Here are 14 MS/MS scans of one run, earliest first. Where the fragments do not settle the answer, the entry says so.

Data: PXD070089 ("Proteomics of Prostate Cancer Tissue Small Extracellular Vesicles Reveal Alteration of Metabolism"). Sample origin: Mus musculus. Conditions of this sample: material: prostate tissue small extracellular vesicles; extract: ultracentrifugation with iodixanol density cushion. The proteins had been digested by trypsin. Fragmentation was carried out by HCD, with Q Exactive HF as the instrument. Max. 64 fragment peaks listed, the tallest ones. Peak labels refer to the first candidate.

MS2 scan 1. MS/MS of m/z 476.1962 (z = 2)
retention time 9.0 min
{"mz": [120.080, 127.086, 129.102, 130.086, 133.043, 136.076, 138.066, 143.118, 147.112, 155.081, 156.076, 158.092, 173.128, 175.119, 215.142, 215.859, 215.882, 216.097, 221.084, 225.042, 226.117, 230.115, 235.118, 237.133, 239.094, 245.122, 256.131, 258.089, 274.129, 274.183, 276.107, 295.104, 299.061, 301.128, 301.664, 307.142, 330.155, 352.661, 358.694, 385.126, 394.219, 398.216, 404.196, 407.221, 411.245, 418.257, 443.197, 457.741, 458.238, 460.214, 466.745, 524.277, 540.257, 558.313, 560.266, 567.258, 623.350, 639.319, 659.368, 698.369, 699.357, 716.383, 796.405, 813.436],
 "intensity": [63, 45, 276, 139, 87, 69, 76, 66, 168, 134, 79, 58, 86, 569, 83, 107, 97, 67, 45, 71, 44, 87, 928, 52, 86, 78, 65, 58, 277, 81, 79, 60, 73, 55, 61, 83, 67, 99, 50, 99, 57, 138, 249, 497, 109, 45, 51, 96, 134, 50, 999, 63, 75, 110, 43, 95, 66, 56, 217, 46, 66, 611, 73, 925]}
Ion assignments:
y1 147.112
y2 307.142
y3 404.196
y4 567.258
y5²⁺ 352.661
b3 385.126
y1-H2O 129.102
y1-NH3 130.086
immonium C(cam) 133.043
immonium Y 136.076
Top hit: SC[+57.0215]HYPC[+57.0215]K (confidence 0.85)
Modifications: carbamidomethylation on C2 and carbamidomethylation on C6 | Precursor error: +4.2 ppm | Explained intensity: 14% | From protein: Polymeric immunoglobulin receptor (Pigr, O70570) | Order taken from the database: S1-C2

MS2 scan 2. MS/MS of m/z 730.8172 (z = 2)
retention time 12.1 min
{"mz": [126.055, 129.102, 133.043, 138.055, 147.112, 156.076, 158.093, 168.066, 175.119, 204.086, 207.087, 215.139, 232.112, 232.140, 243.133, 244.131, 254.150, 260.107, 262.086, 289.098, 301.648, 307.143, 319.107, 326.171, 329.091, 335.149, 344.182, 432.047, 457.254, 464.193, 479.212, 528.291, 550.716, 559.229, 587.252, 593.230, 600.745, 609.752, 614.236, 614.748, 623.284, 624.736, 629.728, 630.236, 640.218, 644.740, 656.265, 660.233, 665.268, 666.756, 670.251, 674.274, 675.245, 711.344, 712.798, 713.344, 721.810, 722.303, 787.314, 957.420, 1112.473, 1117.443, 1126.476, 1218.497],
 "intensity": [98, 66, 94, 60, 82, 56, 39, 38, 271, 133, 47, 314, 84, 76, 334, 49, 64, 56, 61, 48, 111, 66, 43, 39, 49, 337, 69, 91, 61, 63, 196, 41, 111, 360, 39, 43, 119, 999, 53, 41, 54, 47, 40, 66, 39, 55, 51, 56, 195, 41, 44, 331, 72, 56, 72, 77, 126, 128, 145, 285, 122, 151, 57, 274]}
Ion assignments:
y1 175.119
y2 335.149
y3 464.193
y4 593.230
y5 787.314
y7 957.420
y7²⁺ 479.212
y8 1117.443
y8²⁺ 559.229
y9 1218.497
y9²⁺ 609.752
y10²⁺ 674.274
b2 243.133
b3 344.182
b9 1126.476
y1-NH3 158.093
y8-NH3²⁺ 550.716
y9-H2O²⁺ 600.745
y10-H2O²⁺ 665.268
b3-H2O 326.171
a2 215.139
precursor-H2O²⁺ 721.810
precursor-NH3²⁺ 722.303
int. TC[+57.0215] 262.086
int. TC[+57.0215]G 319.107
immonium C(cam) 133.043
Top hit: IETC[+57.0215]GIH[+57.0215]EEC[+57.0215]R (confidence 0.70)

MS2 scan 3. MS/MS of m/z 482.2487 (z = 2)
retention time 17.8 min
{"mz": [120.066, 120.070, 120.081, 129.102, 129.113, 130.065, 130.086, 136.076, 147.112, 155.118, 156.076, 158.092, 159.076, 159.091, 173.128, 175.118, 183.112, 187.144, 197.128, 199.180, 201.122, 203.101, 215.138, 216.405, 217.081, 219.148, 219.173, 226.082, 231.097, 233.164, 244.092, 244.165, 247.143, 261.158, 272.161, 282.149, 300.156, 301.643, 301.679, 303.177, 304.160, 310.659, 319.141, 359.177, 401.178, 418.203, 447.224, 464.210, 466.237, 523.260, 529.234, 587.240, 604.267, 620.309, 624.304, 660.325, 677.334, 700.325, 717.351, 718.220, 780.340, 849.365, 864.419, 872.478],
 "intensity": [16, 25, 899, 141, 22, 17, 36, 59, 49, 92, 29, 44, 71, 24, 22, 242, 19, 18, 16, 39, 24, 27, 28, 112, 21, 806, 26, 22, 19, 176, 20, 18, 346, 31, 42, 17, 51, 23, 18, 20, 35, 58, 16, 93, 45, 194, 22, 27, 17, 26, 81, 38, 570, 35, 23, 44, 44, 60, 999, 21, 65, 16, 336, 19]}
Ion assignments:
y1 175.118
y2 304.160
y3 418.203
y4 604.267
y5 717.351
y5²⁺ 359.177
y6 864.419
b2 247.143
y1-NH3 158.092
y3-NH3 401.178
y4-NH3 587.240
y5-NH3 700.325
a2 219.148
int. NE-H2O 226.082
int. FI-CO 233.164
int. NE 244.092
int. FI 261.158
int. IE[+57.0215]-CO 272.161
int. IE[+57.0215] 300.156
int. FIE[+57.0215] 447.224
immonium F 120.081
immonium R 129.113
Top hit: VFIE[+57.0215]NER (confidence 0.90)
Modifications: carbamidomethylation on E4 | Precursor error: +0.7 ppm | Explained intensity: 77% | From protein: Mucin-2 (Fcgbpl1, E9PVG8) | Order taken from the database: none

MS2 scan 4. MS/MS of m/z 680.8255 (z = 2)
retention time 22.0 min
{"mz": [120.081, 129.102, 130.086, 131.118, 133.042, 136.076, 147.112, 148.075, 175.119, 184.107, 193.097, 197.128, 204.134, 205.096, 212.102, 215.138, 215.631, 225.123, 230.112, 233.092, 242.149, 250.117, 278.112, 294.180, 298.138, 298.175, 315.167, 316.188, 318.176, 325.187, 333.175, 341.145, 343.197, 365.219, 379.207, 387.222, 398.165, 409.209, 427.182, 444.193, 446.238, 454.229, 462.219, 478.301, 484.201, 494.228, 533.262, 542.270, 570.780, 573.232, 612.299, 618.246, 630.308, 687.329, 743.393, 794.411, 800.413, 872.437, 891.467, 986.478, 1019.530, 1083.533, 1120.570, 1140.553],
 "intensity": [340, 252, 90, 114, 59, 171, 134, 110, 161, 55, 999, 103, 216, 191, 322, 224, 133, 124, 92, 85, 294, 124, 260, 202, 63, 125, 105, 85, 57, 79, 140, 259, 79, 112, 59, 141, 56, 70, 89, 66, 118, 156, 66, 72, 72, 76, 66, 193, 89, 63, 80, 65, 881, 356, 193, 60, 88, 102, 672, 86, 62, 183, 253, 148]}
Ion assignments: no ion series assigned
Top hit: no peptide assigned

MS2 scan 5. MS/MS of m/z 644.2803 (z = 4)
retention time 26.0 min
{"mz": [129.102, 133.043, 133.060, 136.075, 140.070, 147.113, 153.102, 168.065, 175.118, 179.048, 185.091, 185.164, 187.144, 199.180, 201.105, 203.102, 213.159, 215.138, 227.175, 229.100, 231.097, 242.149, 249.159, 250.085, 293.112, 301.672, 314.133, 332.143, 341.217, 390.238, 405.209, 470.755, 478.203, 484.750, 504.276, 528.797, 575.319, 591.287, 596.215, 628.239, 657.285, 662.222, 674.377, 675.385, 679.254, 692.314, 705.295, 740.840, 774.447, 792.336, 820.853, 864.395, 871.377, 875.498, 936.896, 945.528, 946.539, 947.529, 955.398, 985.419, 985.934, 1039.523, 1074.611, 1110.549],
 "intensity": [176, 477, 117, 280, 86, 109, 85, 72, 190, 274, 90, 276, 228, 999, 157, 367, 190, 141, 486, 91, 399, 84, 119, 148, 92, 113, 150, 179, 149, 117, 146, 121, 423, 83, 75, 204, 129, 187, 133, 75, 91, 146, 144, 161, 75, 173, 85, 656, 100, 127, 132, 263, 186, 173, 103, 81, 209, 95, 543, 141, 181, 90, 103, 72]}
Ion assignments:
y1 175.118
y10²⁺ 692.314
y11²⁺ 740.840
y12²⁺ 820.853
y13²⁺ 871.377
y14²⁺ 936.896
y15²⁺ 985.419
y15³⁺ 657.285
b2 231.097
b3 332.143
b3-H2O 314.133
a2 203.102
immonium C(cam) 133.043
immonium Y 136.075
Top hit: TETLC[+57.0215]PMTC[+57.0215]PPH[+57.0215]SHYELC[+57.0215]QR (confidence 0.15); alternatively TETLC[+57.0215]PMTC[+57.0215]PPHSH[+57.0215]YELC[+57.0215]QR (confidence 0.15); alternatively TETLC[+57.0215]PMTC[+57.0215]PPHSHYE[+57.0215]LC[+57.0215]QR (confidence 0.10)

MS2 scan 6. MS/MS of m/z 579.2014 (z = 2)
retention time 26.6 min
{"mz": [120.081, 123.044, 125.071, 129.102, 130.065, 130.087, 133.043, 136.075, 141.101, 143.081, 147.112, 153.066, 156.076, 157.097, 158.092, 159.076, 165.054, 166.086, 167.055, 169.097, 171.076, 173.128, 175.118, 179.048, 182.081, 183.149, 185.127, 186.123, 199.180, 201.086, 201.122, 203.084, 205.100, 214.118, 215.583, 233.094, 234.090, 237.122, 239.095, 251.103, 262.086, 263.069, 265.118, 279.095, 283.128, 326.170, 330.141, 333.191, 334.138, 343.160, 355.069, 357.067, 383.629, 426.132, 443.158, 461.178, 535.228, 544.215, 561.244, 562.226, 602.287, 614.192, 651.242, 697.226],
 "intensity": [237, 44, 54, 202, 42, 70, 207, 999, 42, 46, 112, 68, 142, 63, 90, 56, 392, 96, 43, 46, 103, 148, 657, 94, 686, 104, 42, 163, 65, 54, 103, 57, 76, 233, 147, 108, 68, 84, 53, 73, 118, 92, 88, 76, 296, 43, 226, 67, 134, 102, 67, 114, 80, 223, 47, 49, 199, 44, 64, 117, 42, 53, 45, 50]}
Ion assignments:
y1 182.081
y2 283.128
y3 443.158
b2 279.095
b3 426.132
b5 614.192
y2-H2O 265.118
b6-CH4SO 651.242
b6-H2O 697.226
a2 251.103
immonium C(cam) 133.043
immonium Y 136.075
Top hit: YDM[+15.9949]MGTC[+57.0215]TY (confidence 0.80); alternatively YDMM[+15.9949]GTC[+57.0215]TY (confidence 0.15)
From protein: Mucin-2 (Fcgbpl1, E9PVG8)

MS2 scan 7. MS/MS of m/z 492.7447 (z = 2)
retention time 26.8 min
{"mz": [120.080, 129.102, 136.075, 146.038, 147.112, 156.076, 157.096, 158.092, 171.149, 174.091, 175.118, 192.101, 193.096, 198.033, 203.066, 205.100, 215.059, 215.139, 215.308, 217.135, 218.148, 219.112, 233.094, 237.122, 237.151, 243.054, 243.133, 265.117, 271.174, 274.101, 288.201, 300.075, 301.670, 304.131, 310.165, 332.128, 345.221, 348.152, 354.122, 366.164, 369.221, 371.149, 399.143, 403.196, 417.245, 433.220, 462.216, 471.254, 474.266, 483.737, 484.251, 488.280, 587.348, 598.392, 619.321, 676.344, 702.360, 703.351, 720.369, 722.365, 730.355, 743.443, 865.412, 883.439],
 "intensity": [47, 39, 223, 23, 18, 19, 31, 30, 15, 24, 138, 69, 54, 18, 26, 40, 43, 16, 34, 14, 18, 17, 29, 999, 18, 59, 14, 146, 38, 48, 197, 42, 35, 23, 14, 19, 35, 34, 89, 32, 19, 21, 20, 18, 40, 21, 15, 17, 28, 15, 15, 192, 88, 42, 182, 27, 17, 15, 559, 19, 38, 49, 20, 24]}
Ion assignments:
y1 175.118
y2 288.201
y3 417.245
y4 488.280
y5 619.321
y5²⁺ 310.165
y6 720.369
y7 883.439
b2 265.117
b3 366.164
y1-NH3 158.092
y2-NH3 271.174
y4-NH3 471.254
y6-H2O 702.360
b3-H2O 348.152
a2 237.122
precursor-H2O²⁺ 483.737
int. TM-CO 205.100
int. EL-CO 215.139
int. TM 233.094
int. EL 243.133
int. TMA 304.131
int. MAE 332.128
immonium Y 136.075
Top hit: TYTMAELR (confidence 0.99)
Modifications: none | Precursor error: +0.2 ppm | Explained intensity: 70% | From protein: Mucin-2 (Fcgbpl1, E9PVG8) | Order taken from the database: none

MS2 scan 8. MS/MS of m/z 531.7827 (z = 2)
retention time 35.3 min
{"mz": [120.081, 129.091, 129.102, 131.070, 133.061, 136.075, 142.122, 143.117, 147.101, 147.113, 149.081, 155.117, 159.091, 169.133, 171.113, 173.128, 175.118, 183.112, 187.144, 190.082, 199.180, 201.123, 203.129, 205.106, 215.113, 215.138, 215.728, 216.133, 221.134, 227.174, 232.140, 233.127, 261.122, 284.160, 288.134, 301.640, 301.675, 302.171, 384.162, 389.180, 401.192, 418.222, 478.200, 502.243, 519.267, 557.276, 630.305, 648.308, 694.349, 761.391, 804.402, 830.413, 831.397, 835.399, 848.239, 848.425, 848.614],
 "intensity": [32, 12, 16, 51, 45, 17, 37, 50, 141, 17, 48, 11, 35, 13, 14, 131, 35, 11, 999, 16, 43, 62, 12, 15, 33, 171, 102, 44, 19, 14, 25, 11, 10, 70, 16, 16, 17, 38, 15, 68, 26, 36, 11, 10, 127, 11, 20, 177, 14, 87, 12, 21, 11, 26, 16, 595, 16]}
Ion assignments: no ion series assigned
Top hit: not identified

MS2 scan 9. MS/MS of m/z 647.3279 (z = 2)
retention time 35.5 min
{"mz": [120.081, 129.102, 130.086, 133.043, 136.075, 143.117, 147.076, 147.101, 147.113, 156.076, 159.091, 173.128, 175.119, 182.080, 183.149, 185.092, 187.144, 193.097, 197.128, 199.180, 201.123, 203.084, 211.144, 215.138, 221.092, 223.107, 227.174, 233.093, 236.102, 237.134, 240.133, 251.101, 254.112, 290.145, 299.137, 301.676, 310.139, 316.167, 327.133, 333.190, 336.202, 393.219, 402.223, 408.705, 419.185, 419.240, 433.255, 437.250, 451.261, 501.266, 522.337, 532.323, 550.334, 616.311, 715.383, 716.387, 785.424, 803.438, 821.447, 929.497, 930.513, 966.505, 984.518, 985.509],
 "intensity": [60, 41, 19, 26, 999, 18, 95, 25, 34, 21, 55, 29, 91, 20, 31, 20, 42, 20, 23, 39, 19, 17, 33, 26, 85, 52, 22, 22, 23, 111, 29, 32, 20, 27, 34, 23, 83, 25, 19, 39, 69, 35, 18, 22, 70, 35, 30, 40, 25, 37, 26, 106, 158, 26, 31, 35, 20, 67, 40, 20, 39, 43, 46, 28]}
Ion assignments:
y2 147.076
y3 310.139
b2 237.134
b3 336.202
b4 437.250
b5 550.334
b8 821.447
b9 984.518
b4-H2O 419.240
b5-H2O 532.323
b8-H2O 803.438
b8-H2O²⁺ 402.223
b9-H2O 966.505
a5 522.337
int. VT-CO 173.128
int. LP-CO 183.149
int. PS 185.092
int. TL-CO 187.144
int. YG-CO 193.097
int. TL-H2O 197.128
int. VT 201.123
int. LP 211.144
int. TL 215.138
int. YG 221.092
int. SY-CO 223.107
int. SY-H2O 233.093
int. SY 251.101
int. YY-CO 299.137
int. YY 327.133
immonium Y 136.075
Top hit: VHVTLPSSYYGA (confidence 0.99)
Modifications: none | Precursor error: +0.9 ppm | Explained intensity: 69% | From protein: Mucin-2 (Fcgbpl1, E9PVG8) | Order taken from the database: V1-H2, P6-S8, G11-A12

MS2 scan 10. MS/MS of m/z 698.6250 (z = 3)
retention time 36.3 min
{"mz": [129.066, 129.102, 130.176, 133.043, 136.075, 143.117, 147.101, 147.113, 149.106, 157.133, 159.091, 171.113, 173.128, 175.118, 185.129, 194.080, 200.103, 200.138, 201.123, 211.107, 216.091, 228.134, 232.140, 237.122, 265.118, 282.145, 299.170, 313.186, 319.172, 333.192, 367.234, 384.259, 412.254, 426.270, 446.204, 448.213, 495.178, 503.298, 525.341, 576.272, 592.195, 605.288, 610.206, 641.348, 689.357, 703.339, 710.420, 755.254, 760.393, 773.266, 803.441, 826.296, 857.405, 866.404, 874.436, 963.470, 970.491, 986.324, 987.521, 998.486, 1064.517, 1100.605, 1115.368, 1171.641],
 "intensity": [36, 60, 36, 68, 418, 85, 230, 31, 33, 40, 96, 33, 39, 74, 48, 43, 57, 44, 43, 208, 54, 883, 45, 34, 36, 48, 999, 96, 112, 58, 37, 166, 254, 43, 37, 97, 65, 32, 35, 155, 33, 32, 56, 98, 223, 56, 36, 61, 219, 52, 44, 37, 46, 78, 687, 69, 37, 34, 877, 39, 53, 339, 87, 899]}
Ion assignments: no ion series assigned
Top hit: unassigned

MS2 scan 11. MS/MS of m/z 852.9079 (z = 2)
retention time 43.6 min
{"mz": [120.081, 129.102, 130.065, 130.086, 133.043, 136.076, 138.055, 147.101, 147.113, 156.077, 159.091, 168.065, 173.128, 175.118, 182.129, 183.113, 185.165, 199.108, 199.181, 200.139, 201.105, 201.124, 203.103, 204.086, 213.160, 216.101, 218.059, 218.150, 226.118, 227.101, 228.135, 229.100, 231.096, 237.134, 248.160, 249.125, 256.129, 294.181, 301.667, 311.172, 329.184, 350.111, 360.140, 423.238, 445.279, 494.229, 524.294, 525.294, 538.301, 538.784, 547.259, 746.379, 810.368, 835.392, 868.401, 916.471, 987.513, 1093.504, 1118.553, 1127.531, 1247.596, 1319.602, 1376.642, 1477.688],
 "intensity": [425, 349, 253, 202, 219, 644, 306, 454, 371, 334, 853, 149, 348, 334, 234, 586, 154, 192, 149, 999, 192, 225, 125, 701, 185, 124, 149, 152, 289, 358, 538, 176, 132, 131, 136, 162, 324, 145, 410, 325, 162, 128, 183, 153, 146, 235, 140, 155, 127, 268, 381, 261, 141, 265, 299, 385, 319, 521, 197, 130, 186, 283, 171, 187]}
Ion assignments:
y1 147.113
y2 218.150
y4 445.279
y8 916.471
y9 987.513
y10 1118.553
y11 1247.596
y12 1376.642
y13 1477.688
b2 228.135
b3 329.184
y1-H2O 129.102
y1-NH3 130.086
y2-NH3 201.124
b3-H2O 311.172
a2 200.139
int. TEE 360.140
Top hit: NLTEEMAGLDE[+57.0215]NIAK (confidence 0.40); alternatively NLTEEMAGLD[+57.0215]ENIAK (confidence 0.35)

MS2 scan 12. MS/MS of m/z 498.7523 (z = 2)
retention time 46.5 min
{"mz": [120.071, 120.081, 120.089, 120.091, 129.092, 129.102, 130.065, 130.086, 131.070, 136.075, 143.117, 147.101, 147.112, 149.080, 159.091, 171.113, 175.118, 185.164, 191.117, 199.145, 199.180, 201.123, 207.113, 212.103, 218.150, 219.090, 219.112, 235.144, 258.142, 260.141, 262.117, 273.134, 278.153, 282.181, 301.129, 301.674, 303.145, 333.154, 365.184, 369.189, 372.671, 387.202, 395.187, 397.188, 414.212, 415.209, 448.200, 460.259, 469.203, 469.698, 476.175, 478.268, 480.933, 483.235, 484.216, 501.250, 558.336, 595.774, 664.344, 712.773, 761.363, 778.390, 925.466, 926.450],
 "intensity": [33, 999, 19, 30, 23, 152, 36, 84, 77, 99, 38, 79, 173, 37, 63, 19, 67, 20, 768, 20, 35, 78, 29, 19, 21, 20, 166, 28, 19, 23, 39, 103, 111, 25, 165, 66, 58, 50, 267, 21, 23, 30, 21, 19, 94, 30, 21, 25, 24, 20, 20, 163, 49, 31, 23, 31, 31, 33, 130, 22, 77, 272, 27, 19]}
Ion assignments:
y1 147.112
y2 278.153
y3 365.184
y4 478.268
y5 664.344
y6 778.390
y7 925.466
b2 219.112
b3 333.154
y1-H2O 129.102
y1-NH3 130.086
y2-H2O 260.141
y4-H2O 460.259
y6-NH3 761.363
a2 191.117
int. LS 201.123
int. FN 262.117
int. NW-CO 273.134
int. NW 301.129
int. WLS-H2O 369.189
int. WLS 387.202
int. NWL 414.212
int. FNW 448.200
immonium F 120.081
immonium W 159.091
Top hit: AFNWLSMK (confidence 0.99)
Modifications: none | Precursor error: +0.2 ppm | Explained intensity: 76% | From protein: Pregnancy zone protein (Pzp, Q61838) | Order taken from the database: none

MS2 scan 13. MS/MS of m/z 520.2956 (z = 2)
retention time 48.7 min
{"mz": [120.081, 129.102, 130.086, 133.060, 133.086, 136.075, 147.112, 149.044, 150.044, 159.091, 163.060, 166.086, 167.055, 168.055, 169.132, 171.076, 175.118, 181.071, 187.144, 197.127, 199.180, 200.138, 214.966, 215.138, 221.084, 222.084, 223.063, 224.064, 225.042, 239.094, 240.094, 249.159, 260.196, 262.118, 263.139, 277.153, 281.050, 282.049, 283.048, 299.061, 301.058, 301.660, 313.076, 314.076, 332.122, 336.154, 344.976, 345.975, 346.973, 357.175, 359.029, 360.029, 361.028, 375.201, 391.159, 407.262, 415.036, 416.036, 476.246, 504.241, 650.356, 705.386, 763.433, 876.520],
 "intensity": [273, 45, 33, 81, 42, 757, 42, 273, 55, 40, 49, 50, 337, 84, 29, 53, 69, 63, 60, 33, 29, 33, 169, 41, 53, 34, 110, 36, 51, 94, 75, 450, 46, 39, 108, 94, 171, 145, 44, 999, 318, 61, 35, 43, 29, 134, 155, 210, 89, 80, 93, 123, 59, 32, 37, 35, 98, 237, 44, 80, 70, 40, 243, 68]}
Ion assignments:
y1 147.112
y2 260.196
y3 407.262
y5 650.356
y6 763.433
y7 876.520
b2 277.153
y1-H2O 129.102
y1-NH3 130.086
a2 249.159
int. LEN 357.175
int. NFI 375.201
int. ENF 391.159
int. LENF 504.241
immonium F 120.081
immonium Y 136.075
Top hit: YLLENFIK (confidence 0.85)
Modifications: none | Precursor error: +1.6 ppm | Explained intensity: 31% | From protein: Ectonucleoside triphosphate diphosphohydrolase 2 (Entpd2, O55026) | Order taken from the database: E4-N5

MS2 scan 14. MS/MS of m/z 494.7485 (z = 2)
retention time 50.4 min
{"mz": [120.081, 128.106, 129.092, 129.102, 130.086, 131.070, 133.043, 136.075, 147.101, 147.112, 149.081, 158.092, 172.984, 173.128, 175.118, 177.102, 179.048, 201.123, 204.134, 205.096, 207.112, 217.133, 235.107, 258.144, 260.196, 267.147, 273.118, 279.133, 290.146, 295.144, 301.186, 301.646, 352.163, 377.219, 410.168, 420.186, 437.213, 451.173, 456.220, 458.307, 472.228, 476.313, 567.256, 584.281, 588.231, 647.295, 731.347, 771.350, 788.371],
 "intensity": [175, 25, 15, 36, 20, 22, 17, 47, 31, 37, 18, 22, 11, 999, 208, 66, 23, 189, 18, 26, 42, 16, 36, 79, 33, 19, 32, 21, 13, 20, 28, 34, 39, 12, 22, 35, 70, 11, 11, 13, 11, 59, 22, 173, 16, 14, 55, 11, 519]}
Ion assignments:
y1 175.118
y2 290.146
y3 437.213
y4 584.281
y5 731.347
y6 788.371
b2 201.123
b3 258.144
y1-NH3 158.092
y2-NH3 273.118
y3-NH3 420.186
y4-NH3 567.256
y6-NH3 771.350
a2 173.128
int. GF-CO 177.102
int. GF 205.096
int. FF-CO 267.147
int. FF 295.144
int. GFF 352.163
int. FFD 410.168
immonium F 120.081
Top hit: SLGFFFDR (confidence 0.99)
Modifications: none | Precursor error: +1.0 ppm | Explained intensity: 81% | Order taken from the database: S1-L2